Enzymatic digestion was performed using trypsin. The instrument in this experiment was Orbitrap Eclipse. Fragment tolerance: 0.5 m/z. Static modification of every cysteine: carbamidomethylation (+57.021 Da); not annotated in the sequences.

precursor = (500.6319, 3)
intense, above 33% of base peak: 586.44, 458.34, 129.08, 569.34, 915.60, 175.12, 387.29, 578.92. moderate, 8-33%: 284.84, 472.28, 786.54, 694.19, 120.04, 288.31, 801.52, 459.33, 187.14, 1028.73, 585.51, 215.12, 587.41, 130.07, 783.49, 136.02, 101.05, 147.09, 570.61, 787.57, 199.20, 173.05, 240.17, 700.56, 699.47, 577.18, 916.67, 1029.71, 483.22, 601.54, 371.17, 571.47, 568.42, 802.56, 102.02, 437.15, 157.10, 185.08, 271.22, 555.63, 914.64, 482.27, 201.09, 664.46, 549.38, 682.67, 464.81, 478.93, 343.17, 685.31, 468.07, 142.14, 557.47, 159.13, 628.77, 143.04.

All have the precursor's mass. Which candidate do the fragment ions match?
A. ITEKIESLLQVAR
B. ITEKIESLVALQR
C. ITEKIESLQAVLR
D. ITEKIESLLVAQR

C, peptide ITEKIESLQAVLR. Number of matched b and y ions: 15 for A, 14 for B, 17 for C and 15 for D.

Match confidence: secure, 99%
Peaks accounted for:
y1	175.12
y2	288.31
y3	387.29
y4	458.34
y5	586.44
y6	699.47
y7	786.54
y8	915.60
y9	1028.73
y10^2	578.92
y12^2	694.19
b2	215.12
b4	472.28
b5	585.51
b7	801.52
b8	914.64
y2-17	271.22
b7-18	783.49
a2	187.14
b10^2 or a5	557.47
b5-17 or y5-18	568.42
y4 isotope	459.33
y5 isotope	587.41
y7 isotope	787.57
b7 isotope	802.56
y8 isotope	916.67
y9 isotope	1029.71